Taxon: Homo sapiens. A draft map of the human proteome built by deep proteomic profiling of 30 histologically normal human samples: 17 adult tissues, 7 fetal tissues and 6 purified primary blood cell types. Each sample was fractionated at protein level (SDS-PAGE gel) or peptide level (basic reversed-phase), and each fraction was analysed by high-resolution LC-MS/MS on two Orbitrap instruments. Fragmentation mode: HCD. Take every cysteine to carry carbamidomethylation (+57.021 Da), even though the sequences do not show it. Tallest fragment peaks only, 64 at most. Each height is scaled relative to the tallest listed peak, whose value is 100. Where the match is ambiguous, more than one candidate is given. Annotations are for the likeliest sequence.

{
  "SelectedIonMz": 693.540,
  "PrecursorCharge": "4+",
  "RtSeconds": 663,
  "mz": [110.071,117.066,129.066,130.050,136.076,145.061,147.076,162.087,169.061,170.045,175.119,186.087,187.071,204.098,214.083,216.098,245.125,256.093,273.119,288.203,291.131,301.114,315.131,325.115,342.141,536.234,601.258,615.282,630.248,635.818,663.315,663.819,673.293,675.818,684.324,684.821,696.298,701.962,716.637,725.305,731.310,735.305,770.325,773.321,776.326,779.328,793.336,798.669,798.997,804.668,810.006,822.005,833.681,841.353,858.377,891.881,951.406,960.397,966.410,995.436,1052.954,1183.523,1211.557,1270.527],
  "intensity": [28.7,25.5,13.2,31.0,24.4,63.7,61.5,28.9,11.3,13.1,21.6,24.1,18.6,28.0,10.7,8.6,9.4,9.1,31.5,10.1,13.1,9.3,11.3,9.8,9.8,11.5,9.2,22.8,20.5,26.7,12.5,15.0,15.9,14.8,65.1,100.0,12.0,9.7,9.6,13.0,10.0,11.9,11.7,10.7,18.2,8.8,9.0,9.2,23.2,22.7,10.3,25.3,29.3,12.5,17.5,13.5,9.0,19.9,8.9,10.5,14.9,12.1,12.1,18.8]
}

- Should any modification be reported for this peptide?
  No, none.

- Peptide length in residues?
  It contains 29 residues.

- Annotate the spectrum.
  imm. H at 110.071 | a2 at 117.066 | y1-H2O at 129.066 | y1-NH3 at 130.050 | imm. Y at 136.076 | b2 at 145.061 | y1 at 147.076 | y2-H2O at 186.087 | y2-NH3 at 187.071 | y2 at 204.098 | int. QS at 216.098 | a3 at 245.125 | b3-NH3 at 256.093 | b3 at 273.119 | y3 at 291.131 | b4-H2O at 342.141 | y6 at 536.234 | y7 at 673.293 | y16²⁺ at 776.326 | y25³⁺ at 804.668 | y26³⁺ at 833.681 | y9-NH3 at 841.353 | y9 at 858.377 | y19²⁺ at 891.881 | y20-H2O²⁺ at 951.406 | y20²⁺ at 960.397 | y10 at 995.436 | y22²⁺ at 1052.954 | y12 at 1183.523 | y13 at 1270.527

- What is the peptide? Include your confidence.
  SGQSSGYGQHGSSSGHSSTHGQHGSTSGQ (near certain, 99%)

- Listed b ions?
  b2 and b3.

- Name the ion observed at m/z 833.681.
  Peak at m/z 833.681, assigned y26³⁺: the last 26 residues (SSGYGQHGSSSGHSSTHGQHGSTSGQ), charge 3+.

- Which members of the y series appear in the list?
  y1, y2, y3, y6, y7, y9, y10, y12, y13, y16, y19, y20, y22, y25 and y26.